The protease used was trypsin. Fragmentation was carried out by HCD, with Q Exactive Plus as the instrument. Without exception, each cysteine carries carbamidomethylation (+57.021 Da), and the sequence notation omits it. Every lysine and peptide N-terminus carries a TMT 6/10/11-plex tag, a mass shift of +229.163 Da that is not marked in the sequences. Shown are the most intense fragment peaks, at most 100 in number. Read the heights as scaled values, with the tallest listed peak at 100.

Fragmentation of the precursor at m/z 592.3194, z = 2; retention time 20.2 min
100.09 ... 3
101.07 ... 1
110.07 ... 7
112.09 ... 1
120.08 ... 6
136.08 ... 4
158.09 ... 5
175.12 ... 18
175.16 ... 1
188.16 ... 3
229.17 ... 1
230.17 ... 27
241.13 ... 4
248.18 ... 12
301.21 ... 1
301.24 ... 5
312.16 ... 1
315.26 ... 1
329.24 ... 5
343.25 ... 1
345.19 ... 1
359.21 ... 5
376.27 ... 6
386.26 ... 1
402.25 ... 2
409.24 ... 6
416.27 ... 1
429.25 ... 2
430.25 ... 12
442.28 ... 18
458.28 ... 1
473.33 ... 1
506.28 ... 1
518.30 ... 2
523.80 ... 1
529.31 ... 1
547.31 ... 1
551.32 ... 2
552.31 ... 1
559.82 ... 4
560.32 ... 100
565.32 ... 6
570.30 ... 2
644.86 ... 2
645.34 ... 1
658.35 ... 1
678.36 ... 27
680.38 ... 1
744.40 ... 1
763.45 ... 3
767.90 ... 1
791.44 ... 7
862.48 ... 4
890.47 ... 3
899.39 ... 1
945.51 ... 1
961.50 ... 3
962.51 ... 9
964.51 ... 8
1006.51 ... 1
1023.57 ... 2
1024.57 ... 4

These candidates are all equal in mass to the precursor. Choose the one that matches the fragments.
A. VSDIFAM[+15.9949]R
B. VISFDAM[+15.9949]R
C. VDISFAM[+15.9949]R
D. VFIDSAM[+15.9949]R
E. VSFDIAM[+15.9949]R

(E)

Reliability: secure, 99%
Ions assigned: 560.32 = parent-CH4SO++, 230.17 = whole tag, 678.36 = b4+, 175.12 = y1+, 442.28 = y4-CH4SO+, 791.44 = b5+, 120.08 = Imm-F, 329.24 = b1+, 301.24 = a1+, 158.09 = y1-NH3+, 862.48 = b6+, 763.45 = a5+, 112.09 = Imm-R-NH3, 416.27 = b2+, 506.28 = y4+, 945.51 = b7-CH4SO+